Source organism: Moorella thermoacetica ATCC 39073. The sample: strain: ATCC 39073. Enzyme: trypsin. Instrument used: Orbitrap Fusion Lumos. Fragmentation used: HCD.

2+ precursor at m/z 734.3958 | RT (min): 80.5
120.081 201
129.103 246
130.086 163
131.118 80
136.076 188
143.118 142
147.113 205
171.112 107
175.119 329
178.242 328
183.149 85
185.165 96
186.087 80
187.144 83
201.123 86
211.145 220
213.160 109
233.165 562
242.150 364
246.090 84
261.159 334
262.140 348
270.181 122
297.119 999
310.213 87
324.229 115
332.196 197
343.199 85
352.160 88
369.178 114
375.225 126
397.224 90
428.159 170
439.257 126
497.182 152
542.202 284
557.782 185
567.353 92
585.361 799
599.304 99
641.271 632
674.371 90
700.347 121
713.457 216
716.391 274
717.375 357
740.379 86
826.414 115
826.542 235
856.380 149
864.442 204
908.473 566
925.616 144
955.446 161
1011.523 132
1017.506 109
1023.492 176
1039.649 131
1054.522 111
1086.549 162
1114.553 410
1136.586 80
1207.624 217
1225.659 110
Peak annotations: 147.113 -> y1; 740.379 -> y6; 908.473 -> y8; 1023.492 -> y9; 1136.586 -> y10; 1207.624 -> y11; 261.159 -> b2; 332.196 -> b3; 129.103 -> y1-H2O; 130.086 -> y1-NH3; 233.165 -> a2; 599.304 -> internal PASTEL; 120.081 -> Imm-F; 136.076 -> Imm-Y
Best match: FIALDPASTELYK (prob. 0.90)
Mods: none
Chemical formula: C69H106N14O21
Calculated monoisotopic mass: 1466.7657 Da
Precursor mass error: +7.7 ppm
Share of listed intensity explained: 25%
Bond coverage: 6 of 12
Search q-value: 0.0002
Cleavage: one end was not made by the enzyme